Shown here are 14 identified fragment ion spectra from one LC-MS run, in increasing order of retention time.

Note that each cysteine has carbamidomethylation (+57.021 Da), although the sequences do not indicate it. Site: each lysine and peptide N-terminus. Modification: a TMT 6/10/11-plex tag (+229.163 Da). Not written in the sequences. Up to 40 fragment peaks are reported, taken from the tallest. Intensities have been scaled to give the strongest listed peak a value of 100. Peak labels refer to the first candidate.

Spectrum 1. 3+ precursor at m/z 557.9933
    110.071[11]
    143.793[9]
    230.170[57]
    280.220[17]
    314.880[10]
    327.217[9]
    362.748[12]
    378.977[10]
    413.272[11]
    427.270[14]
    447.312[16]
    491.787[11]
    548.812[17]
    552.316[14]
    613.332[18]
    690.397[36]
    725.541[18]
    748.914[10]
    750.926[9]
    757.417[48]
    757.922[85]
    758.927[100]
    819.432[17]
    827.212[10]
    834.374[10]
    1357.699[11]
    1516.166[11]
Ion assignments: 447.312 (y2), 690.397 (y4), 819.432 (y5), 362.748 (b2^2), 427.270 (b3^2), 491.787 (b4^2), 548.812 (b5^2), 613.332 (b6^2), 552.316 (parent-17^3), 110.071 (imm(H)), 230.170 (cleaved tag)
Possible identities: {"KHEENEAK": "99%"}

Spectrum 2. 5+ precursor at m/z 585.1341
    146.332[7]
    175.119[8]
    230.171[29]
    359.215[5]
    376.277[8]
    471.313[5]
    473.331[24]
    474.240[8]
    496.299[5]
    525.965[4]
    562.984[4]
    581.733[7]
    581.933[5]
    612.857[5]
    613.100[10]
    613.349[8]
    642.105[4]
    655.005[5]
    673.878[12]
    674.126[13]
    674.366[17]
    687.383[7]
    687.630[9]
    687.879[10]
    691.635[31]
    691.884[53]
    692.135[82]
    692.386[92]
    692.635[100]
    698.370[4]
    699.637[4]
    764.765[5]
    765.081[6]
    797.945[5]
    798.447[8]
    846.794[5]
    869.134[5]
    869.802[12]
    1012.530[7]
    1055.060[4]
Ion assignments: 376.277 (y1), 473.331 (y2), 673.878 (y7^2), 359.215 (b1), 474.240 (b2), 525.965 (b7^3), 655.005 (b10^3), 471.313 (y4-18^2), 581.733 (parent-17^5), 230.171 (cleaved tag), 581.933 (parent-17^5 M+1)
Possible identities: {"EDKEKEEEEEEKPK": "90%"}

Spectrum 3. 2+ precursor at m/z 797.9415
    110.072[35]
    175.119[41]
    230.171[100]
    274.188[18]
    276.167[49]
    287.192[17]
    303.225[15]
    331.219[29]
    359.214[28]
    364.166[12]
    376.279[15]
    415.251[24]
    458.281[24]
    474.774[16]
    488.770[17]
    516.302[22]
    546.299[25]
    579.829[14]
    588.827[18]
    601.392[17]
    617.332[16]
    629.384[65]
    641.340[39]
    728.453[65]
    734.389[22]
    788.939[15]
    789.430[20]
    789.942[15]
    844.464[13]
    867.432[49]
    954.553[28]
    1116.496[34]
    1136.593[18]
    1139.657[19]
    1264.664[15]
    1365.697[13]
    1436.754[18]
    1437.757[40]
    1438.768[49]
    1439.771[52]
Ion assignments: 175.119 (y1), 276.167 (y2), 641.340 (y5), 867.432 (y7), 1136.593 (y10), 1264.664 (y11), 331.219 (b1), 516.302 (b3), 629.384 (b4), 728.453 (b5), 954.553 (b7), 546.299 (b8^2), 303.225 (a1), 601.392 (a4), 788.939 (parent-18^2), 789.430 (parent-17^2), 364.166 (internal PEH), 110.072 (imm(H)), 230.171 (cleaved tag)
Possible identities: {"TQGLVPEHVETR": "99%"}

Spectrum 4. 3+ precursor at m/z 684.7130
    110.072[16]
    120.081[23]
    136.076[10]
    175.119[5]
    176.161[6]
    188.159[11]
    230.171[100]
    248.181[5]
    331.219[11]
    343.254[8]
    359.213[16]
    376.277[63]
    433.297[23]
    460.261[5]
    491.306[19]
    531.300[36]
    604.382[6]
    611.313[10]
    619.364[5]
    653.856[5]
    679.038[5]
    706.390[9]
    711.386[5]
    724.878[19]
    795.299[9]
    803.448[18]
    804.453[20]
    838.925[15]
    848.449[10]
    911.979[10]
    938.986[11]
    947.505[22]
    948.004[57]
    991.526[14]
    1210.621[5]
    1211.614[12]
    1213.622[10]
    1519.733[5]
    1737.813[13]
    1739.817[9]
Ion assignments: 376.277 (y1), 491.306 (y2), 604.382 (y3), 991.526 (y6), 359.213 (b1), 460.261 (b2), 531.300 (b5^2), 611.313 (b6^2), 724.878 (b8^2), 838.925 (b10^2), 331.219 (a1), 679.038 (parent-17^3), 230.171 (cleaved tag)
Possible identities: {"ETEKDCLNLDK": "99%"}

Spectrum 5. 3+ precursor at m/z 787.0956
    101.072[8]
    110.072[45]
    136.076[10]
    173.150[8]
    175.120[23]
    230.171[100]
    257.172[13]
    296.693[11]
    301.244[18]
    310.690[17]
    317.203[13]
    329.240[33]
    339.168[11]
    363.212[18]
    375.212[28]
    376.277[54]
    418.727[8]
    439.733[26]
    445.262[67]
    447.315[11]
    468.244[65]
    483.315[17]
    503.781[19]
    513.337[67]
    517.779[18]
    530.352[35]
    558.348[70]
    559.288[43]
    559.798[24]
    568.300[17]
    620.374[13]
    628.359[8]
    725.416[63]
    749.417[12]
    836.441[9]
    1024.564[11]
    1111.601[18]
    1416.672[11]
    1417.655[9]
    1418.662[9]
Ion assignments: 376.277 (y1), 513.337 (y2), 257.172 (y2^2), 628.359 (y3), 725.416 (y4), 363.212 (y4^2), 1024.564 (y7), 1111.601 (y8), 329.240 (b1), 483.315 (b3), 620.374 (b4), 310.690 (b4^2), 749.417 (b5), 375.212 (b5^2), 439.733 (b6^2), 468.244 (b7^2), 517.779 (b8^2), 568.300 (b9^2), 836.441 (y5-18), 418.727 (y5-18^2), 503.781 (y7-18^2), 301.244 (a1), 110.072 (imm(H)), 230.171 (cleaved tag)
Possible identities: {"VPGHEEGVTISGLEPDHK": "99%"}

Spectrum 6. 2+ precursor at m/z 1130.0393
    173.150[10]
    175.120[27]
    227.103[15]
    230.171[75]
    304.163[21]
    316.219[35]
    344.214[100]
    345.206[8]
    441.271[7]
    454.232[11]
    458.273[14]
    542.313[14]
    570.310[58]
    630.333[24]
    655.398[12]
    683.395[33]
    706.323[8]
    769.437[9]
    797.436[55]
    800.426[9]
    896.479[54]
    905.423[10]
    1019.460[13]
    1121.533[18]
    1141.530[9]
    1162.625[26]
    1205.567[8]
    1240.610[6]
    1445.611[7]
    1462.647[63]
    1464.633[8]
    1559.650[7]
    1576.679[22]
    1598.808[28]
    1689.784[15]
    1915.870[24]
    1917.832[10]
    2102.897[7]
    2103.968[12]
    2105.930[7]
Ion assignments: 175.120 (y1), 304.163 (y2), 706.323 (y5), 905.423 (y7), 1019.460 (y8), 1205.567 (y10), 1462.647 (y12), 1576.679 (y13), 1689.784 (y14), 1915.870 (y16), 344.214 (b1), 441.271 (b2), 570.310 (b3), 683.395 (b4), 797.436 (b5), 1240.610 (b9), 1445.611 (y12-17), 1559.650 (y13-17), 316.219 (a1), 542.313 (a3), 655.398 (a4), 1121.533 (parent-17^2), 227.103 (internal PE), 454.232 (internal PELN), 230.171 (cleaved tag)
Possible identities: {"NPELNPCSVNAQCIEER": "99%"}

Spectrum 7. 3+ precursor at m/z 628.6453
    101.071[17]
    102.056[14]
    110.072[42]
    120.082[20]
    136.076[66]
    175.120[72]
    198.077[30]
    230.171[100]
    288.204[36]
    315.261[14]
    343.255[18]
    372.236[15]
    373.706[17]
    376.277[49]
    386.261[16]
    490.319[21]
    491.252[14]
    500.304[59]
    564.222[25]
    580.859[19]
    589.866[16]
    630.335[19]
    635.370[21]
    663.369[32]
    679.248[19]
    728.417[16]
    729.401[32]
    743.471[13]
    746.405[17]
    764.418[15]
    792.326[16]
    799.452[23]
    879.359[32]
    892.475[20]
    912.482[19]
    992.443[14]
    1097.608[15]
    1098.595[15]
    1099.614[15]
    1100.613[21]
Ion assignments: 175.120 (y1), 564.222 (y4), 679.248 (y5), 792.326 (y6), 879.359 (y7), 992.443 (y8), 386.261 (b2), 500.304 (b3), 663.369 (b4), 764.418 (b5), 892.475 (b6), 746.405 (b5-18), 635.370 (a4), 101.071 (imm(Q)), 136.076 (imm(Y)), 230.171 (cleaved tag)
Possible identities: {"GVNYTQLSIDNCDR": "99%"}

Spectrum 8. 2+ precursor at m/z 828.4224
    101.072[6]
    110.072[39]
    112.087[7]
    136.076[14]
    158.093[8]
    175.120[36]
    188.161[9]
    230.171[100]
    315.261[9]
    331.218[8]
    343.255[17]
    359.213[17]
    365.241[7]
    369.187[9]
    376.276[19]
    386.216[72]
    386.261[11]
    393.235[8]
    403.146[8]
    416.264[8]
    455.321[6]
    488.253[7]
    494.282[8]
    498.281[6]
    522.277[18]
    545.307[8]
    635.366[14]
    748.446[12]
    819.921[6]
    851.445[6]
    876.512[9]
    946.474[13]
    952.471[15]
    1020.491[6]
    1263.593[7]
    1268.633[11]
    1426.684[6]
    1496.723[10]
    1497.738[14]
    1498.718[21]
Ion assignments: 175.120 (y1), 416.264 (y4), 545.307 (y5), 1263.593 (y11), 393.235 (b1), 494.282 (b2), 851.445 (b5), 158.093 (y1-17), 365.241 (a1), 101.072 (imm(Q)), 112.087 (imm(R-17)), 136.076 (imm(Y)), 230.171 (cleaved tag)
Possible identities: {"YTQQTMEEALGR": "99%"}

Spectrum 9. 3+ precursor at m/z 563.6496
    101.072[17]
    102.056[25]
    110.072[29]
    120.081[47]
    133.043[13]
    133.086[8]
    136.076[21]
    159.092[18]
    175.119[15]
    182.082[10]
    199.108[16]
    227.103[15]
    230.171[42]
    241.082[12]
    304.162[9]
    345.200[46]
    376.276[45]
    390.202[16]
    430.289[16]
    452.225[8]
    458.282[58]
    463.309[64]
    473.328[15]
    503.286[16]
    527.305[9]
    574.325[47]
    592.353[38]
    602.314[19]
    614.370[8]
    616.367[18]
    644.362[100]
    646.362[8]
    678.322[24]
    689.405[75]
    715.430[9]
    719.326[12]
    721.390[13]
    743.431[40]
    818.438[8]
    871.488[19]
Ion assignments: 376.276 (y1), 463.309 (y2), 592.353 (y3), 689.405 (y4), 345.200 (b1), 458.282 (b2), 644.362 (b3), 743.431 (b4), 871.488 (b5), 430.289 (a2), 616.367 (a3), 199.108 (internal EP-28), 227.103 (internal EP), 101.072 (imm(Q)), 102.056 (imm(E)), 159.092 (imm(W)), 230.171 (cleaved tag)
Possible identities: {"DIWVQEPESK": "99%"}

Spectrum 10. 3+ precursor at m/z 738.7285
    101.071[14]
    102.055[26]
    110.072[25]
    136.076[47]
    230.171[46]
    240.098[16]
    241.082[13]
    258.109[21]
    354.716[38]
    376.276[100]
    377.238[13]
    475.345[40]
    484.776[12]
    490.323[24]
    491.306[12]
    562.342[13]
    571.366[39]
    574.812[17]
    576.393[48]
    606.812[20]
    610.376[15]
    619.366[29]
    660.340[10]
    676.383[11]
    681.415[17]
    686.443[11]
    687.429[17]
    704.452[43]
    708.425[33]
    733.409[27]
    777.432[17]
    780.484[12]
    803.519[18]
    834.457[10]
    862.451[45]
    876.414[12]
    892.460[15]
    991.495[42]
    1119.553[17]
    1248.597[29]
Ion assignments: 376.276 (y1), 610.376 (y3), 681.415 (y4), 780.484 (y5), 660.340 (b4), 876.414 (b6), 101.071 (imm(Q)), 102.055 (imm(E)), 230.171 (cleaved tag)
Possible identities: {"ETAETDTTEQVVASFK": "90%"}
Apparently also in the isolation window: VIEHIM[Oxidation]EDLDTNADK (3+), giving 491.306 (y2), 562.342 (y3), 571.366 (b3), 676.383 (y4), 708.425 (b4), 777.432 (y5), 892.460 (y6)

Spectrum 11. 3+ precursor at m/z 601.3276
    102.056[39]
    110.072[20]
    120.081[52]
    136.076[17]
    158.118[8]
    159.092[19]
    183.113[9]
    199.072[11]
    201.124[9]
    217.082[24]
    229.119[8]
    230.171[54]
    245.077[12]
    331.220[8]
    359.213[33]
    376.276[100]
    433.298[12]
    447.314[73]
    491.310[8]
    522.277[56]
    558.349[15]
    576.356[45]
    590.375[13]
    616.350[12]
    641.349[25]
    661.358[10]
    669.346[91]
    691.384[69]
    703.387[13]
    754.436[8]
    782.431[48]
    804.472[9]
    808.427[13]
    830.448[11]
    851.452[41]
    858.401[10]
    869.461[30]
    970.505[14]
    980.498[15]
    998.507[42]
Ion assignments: 376.276 (y1), 447.314 (y2), 576.356 (y3), 691.384 (y4), 804.472 (y5), 359.213 (b1), 522.277 (b2), 669.346 (b3), 782.431 (b4), 869.461 (b5), 998.507 (b6), 558.349 (y3-18), 851.452 (b5-18), 980.498 (b6-18), 331.220 (a1), 641.349 (a3), 754.436 (a4), 970.505 (a6), 183.113 (internal LS-18), 199.072 (internal SE-18), 201.124 (internal LS), 217.082 (internal SE), 229.119 (internal ID), 245.077 (internal DE), 102.056 (imm(E)), 120.081 (imm(F)), 136.076 (imm(Y)), 230.171 (cleaved tag)
Possible identities: {"EYFLSEIDEAK": "99%"}

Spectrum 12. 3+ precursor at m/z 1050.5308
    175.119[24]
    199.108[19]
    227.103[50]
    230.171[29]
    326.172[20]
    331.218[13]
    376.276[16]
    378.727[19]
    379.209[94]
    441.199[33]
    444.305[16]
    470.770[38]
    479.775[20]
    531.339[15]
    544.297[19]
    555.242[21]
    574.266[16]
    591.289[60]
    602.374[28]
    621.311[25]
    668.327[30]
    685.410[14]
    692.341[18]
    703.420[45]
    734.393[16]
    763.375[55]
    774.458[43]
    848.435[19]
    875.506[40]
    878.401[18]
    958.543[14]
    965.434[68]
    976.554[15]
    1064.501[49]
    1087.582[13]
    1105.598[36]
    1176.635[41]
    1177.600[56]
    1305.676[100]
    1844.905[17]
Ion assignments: 175.119 (y1), 379.209 (y3), 591.289 (y5), 692.341 (y6), 763.375 (y7), 878.401 (y8), 965.434 (y9), 1064.501 (y10), 1844.905 (y17), 331.218 (b1), 444.305 (b2), 531.339 (b3), 602.374 (b4), 703.420 (b5), 774.458 (b6), 875.506 (b7), 976.554 (b8), 1105.598 (b9), 1176.635 (b10), 1305.676 (b11), 574.266 (y5-17), 685.410 (b5-18), 958.543 (b8-18), 1087.582 (b9-18), 199.108 (internal TP), 227.103 (internal EP), 326.172 (internal PEV), 441.199 (internal PEVD), 555.242 (internal PEVDN), 668.327 (internal PEVDNL), 230.171 (cleaved tag)
Possible identities: {"TISATATTEAEPEVDNLLVSDATPDGFR": "99%"}

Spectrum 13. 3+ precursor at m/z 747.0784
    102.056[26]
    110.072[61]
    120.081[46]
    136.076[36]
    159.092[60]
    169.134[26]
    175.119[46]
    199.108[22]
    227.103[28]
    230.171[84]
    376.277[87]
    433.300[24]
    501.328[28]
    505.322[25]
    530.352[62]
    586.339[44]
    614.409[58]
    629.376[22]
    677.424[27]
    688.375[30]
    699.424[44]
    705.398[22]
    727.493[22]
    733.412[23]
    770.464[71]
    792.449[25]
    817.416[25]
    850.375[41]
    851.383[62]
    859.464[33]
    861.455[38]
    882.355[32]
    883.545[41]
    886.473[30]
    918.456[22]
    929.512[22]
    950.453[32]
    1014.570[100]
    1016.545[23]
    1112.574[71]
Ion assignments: 175.119 (y1), 629.376 (y5), 886.473 (y7), 1112.574 (y9), 501.328 (b3), 614.409 (b4), 727.493 (b5), 1014.570 (b8), 102.056 (imm(E)), 230.171 (cleaved tag)
Possible identities: {"GLTLLDGDLPEQENVLQR": "90%"}

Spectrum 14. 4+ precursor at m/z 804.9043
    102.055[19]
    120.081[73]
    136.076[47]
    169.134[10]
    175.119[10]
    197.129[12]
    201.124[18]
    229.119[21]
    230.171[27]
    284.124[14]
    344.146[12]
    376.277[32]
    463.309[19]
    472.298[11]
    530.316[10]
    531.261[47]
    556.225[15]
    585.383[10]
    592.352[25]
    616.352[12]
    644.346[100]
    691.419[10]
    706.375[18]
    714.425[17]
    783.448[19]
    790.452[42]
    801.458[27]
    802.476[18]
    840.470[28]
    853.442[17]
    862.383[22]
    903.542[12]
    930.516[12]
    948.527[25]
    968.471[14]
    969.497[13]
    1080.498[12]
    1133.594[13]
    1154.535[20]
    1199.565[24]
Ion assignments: 790.452 (y5), 903.542 (y6), 1133.594 (y8), 531.261 (b3), 644.346 (b4), 840.470 (b6), 1199.565 (b9), 616.352 (a4), 344.146 (internal VED), 530.316 (internal GKD), 556.225 (internal PVEDD), 102.055 (imm(E)), 230.171 (cleaved tag)
Possible identities: {"DGELPVEDDIDLSDVELDDLGKDEL": "90%"}

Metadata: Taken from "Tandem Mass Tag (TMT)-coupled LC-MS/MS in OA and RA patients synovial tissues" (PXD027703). Species of origin: Homo sapiens. Conditions of this sample: run type: fraction series; material: synovial tissue; mixed groups: rheumatoid arthritis pools and osteoarthritis pools; extract: high pH reversed-phase peptide fraction. The sample was digested using trypsin. Tandem mass spectra were obtained on Q Exactive by means of HCD fragmentation.